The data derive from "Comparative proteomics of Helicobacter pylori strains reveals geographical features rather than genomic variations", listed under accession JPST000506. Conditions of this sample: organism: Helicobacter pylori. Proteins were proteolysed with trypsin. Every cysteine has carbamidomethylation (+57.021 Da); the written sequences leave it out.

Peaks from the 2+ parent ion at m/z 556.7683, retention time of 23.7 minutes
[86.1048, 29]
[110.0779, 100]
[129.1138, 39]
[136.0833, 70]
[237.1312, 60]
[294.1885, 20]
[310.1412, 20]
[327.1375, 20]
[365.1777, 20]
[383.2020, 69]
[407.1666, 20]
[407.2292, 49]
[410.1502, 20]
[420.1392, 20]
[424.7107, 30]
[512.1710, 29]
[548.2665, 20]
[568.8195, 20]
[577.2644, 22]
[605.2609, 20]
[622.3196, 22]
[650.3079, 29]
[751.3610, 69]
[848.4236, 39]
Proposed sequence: YTPTENYPK
Confidence in the match: very strong
Modified residues: none
Theoretical neutral mass: 1111.5186 Da
Precursor error: +3.1 ppm
Intensity explained: 25%
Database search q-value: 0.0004
Organism: Helicobacter pylori
Observed mass: 1111.522 Da
Order not shown by the fragments: Y1-T2, E5-N6, Y7-K9
Fragment assignments:
751.3610  y6
407.2292  y3
848.4236  y7
424.7107  y7++
650.3079  y5